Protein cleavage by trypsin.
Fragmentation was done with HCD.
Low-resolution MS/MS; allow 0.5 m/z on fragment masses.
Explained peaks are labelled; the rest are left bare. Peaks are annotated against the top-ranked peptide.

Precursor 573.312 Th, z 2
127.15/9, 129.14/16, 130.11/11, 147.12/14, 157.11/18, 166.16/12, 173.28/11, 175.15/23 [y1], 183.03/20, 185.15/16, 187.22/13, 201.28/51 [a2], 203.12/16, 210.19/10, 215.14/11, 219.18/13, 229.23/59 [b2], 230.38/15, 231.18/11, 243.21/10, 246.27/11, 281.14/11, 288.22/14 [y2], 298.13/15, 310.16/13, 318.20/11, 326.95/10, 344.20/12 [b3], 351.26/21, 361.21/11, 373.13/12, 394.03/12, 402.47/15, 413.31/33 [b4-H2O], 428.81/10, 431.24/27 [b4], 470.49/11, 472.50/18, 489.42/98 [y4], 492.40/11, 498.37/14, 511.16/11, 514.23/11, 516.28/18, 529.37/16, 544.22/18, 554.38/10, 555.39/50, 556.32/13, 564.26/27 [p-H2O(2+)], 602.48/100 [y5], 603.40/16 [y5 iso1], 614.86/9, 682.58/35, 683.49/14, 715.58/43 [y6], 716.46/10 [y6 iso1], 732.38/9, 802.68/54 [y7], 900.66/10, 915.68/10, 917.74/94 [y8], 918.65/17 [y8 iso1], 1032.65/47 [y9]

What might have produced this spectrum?
LDDSLISNIR [very high, 99%]

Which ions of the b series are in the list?
b2, b3 and b4.

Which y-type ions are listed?
y1, y2, y4, y5, y6, y7, y8 and y9.

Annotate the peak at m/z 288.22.
For m/z 288.22, the assignment is y2: the last 2 residues (IR), charge 1+.

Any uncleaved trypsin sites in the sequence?
None were missed.